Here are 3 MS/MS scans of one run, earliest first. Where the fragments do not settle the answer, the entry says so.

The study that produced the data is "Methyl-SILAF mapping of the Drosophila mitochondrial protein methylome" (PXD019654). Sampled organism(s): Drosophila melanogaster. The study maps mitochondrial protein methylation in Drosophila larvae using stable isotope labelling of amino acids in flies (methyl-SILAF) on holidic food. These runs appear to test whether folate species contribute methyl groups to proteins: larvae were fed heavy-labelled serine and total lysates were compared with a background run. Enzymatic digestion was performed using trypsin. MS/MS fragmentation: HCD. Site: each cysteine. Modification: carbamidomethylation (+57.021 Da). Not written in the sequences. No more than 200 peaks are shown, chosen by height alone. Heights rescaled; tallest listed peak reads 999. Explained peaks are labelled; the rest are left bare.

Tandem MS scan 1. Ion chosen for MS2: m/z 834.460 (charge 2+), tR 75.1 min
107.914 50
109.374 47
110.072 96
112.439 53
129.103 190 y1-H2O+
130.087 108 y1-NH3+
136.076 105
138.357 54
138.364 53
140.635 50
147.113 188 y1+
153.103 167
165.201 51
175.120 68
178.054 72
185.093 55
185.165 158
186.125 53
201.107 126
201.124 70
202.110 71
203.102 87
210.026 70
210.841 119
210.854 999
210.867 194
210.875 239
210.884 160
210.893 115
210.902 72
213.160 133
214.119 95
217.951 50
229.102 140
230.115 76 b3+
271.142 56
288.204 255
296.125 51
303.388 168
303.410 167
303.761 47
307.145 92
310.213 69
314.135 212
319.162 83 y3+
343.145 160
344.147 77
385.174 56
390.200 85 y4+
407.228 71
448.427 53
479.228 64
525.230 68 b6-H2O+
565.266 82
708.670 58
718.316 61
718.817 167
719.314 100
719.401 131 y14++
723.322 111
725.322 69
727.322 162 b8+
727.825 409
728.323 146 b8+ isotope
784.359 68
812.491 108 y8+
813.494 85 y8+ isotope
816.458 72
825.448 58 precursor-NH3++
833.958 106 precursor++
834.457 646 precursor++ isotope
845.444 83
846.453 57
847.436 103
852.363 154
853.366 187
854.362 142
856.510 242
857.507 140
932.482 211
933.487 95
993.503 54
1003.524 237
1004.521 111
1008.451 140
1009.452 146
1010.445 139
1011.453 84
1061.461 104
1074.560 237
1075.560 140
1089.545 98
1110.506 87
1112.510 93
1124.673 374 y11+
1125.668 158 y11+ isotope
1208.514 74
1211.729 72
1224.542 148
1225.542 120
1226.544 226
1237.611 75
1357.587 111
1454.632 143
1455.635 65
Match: GATPTDPSKPVLLAGDK with an M+1 precursor (fairly confident)
Formula: C73H123N19O25 | Calculated monoisotopic mass: 1665.8938 Da | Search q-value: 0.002

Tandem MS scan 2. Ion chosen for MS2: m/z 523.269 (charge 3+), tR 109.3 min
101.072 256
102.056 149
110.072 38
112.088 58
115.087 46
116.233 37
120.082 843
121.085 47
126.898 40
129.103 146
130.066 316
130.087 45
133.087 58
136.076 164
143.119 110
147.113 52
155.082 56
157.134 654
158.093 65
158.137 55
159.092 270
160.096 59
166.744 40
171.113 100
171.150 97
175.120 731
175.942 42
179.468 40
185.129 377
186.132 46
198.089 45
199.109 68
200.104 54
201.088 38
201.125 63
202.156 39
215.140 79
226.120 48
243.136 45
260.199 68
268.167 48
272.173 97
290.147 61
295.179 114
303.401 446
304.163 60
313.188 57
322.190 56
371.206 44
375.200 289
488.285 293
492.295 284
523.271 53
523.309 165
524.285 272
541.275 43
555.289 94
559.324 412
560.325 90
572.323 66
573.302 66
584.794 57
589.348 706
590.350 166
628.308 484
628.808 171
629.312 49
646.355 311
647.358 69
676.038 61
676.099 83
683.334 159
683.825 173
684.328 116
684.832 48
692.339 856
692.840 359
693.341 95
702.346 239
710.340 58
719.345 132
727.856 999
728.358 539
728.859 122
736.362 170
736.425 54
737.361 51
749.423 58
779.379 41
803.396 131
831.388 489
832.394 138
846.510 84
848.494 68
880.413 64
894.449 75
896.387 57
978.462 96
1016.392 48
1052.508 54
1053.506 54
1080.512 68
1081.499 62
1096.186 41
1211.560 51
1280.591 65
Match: none found

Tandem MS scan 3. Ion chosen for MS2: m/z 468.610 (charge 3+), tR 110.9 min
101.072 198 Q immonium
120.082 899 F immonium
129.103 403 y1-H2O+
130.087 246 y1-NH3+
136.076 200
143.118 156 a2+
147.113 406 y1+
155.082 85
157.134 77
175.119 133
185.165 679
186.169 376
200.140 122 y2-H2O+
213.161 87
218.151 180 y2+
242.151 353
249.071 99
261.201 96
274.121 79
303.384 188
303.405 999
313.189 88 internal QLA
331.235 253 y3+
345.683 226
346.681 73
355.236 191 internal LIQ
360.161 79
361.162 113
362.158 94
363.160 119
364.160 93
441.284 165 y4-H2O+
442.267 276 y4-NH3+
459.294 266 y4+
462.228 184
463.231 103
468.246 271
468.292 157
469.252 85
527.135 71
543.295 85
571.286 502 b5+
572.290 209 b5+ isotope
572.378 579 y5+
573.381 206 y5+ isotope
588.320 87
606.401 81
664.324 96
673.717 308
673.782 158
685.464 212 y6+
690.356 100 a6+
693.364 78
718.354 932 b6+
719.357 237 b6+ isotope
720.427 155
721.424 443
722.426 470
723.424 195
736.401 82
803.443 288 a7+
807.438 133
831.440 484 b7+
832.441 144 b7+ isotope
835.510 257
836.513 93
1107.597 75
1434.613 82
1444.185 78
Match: AVRDEFLIQLAK with an M+1 precursor (confident)
Formula: C64H107N17O18 | Calculated monoisotopic mass: 1401.7980 Da | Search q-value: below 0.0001